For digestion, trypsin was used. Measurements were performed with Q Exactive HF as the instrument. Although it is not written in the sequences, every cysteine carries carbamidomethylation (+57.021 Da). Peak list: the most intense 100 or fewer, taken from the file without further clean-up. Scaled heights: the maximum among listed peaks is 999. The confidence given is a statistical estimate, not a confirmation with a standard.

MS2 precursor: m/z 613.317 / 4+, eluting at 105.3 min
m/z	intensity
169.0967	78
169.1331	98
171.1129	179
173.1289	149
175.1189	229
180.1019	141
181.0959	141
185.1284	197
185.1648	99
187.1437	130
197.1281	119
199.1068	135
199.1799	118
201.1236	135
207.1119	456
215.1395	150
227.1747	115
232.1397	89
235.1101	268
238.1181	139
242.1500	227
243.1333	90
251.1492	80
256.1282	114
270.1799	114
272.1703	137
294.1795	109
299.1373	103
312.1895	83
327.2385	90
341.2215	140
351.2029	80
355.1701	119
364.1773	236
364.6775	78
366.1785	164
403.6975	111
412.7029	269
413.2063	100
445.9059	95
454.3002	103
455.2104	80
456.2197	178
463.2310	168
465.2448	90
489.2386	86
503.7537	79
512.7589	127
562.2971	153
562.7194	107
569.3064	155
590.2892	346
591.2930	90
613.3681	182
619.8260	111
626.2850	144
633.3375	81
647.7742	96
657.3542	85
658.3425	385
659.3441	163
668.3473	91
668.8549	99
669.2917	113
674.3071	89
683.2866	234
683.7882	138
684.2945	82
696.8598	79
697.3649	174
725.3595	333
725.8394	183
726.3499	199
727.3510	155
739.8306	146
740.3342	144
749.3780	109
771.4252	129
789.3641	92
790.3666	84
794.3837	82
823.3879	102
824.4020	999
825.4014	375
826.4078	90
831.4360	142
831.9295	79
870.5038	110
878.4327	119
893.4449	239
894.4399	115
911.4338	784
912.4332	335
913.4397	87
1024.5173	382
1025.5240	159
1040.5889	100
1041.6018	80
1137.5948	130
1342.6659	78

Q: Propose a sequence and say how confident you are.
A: YPHLDVVSFGPTLLSPHTANER (99%)

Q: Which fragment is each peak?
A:
- y1, 175.1189
- y4, 489.2386
- y5, 590.2892
- y6 2+, 364.1773
- y7, 824.4020
- y7 2+, 412.7029
- y8, 911.4338
- y8 2+, 456.2197
- y9, 1024.5173
- y9 2+, 512.7589
- y10, 1137.5948
- y10 2+, 569.3064
- y11 2+, 619.8260
- y12 2+, 668.3473
- y12 3+, 445.9059
- y13 2+, 696.8598
- b5, 626.2850
- b6, 725.3595
- y6-H2O 2+, 355.1701
- y7-H2O 2+, 403.6975
- y9-H2O 2+, 503.7537
- b8-H2O, 893.4449
- a6, 697.3649
- int(GPT-H2O), 238.1181
- int(GPT), 256.1282
- int(PTL-H2O), 294.1795
- int(PTL), 312.1895
- int(HLD), 366.1785
- int(PHLD), 463.2310
- int(HLDV), 465.2448
- int(PHLDV), 562.2971
- y6 2+ isotope, 364.6775
- y7 2+ isotope, 413.2063
- y5 isotope, 591.2930
- y12 2+ isotope, 668.8549
- y7 isotope, 825.4014
- y7 2nd isotope, 826.4078
- y8 isotope, 912.4332
- y8 2nd isotope, 913.4397
- y9 isotope, 1025.5240

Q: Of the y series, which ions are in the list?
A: y1, y4, y5, y6, y7, y8, y9, y10, y11, y12 and y13.

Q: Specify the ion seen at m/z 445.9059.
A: The m/z 445.9059 peak is y12 3+, meaning the last 12 residues (PTLLSPHTANER), charge 3+.

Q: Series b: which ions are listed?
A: b5 and b6.